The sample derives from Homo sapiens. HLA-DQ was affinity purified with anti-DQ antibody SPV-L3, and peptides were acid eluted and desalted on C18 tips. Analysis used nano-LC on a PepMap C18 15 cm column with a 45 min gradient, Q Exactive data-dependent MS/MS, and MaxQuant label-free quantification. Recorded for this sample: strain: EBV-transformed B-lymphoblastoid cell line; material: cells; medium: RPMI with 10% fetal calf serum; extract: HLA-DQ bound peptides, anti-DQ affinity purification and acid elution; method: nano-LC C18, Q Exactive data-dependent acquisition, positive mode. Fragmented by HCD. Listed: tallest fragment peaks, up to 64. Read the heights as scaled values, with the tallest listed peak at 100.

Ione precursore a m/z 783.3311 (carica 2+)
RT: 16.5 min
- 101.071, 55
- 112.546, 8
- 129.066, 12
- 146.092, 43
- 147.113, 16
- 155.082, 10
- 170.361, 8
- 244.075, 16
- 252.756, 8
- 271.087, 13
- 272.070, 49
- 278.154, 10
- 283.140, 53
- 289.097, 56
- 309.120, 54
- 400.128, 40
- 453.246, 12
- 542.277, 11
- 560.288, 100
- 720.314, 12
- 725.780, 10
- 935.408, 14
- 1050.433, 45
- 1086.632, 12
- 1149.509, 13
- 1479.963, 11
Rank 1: QC(cam)QVDSQC(cam)PGQMK
Probability correct: 99%
Modified residues: carbamidomethylation on C2 and carbamidomethylation on C8 | Formula: C60H100N20O23S3 | Precursor error: +2.8 ppm | Intensity explained: 70% | Cleavages seen: 8 of 12 | Protein match: WAP four-disulfide core domain protein 2 (WFDC2, Q14508) | Position in protein: 96-108 | Residues the ladder does not order: Q1-C2, S6-Q7, P9-Q11
Fragment annotation: 101.071 (a(1)) | 147.113 (y(1)) | 155.082 (internal-PG) | 271.087 (b(2)-H2O) | 272.070 (b(2)-NH3) | 278.154 (y(2)) | 283.140 (internal-PGQ) | 289.097 (b(2)) | 400.128 (b(3)-NH3) | 560.288 (y(5)) | 720.314 (y(6)) | 935.408 (y(8)) | 1050.433 (y(9)) | 1149.509 (y(10))